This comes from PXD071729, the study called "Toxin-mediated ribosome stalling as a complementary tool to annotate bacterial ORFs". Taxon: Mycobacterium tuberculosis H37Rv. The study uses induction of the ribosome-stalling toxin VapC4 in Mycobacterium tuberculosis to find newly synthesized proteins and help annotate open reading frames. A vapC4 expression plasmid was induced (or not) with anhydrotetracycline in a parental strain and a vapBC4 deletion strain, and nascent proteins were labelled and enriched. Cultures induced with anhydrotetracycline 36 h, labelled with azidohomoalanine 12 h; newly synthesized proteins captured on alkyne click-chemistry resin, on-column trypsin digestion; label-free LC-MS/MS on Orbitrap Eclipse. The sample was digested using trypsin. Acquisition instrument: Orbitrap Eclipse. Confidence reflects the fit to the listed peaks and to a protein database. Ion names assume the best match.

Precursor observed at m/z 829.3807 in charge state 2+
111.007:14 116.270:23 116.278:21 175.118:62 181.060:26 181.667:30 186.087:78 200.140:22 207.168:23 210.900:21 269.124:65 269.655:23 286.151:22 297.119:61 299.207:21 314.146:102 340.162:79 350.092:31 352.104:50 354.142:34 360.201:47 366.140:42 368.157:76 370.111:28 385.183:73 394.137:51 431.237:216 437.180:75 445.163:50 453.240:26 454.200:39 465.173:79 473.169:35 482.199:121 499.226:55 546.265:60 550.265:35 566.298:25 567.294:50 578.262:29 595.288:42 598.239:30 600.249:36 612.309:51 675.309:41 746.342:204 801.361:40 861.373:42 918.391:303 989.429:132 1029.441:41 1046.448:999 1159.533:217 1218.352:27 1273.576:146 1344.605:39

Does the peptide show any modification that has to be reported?
The answer is no.

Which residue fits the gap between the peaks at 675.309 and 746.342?
Gap of 71.033 observed, consistent with residue mass 71.037 for alanine (A).

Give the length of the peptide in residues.
19 residues.

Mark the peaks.
175.12 y1; 360.20 y4; 431.24 y5; 546.27 y6; 675.31 y7; 746.34 y8; 861.37 y9; 918.39 y10; 989.43 y11; 1046.45 y12; 1159.53 y13; 1273.58 y14; 1344.61 y15; 314.15 b4; 385.18 b5; 499.23 b6; 612.31 b7; 286.15 y3-NH3; 297.12 b4-NH3; 368.16 b5-NH3; 482.20 b6-NH3; 595.29 b7-NH3; 186.09 AN internal

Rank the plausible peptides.
AGANANIGAGDAEDAGGAR
Conf.: confident

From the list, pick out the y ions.
y1, y4, y5, y6, y7, y8, y9, y10, y11, y12, y13, y14 and y15.

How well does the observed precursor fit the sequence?
Error in ppm: +1.0 (calculated m/z 829.3799).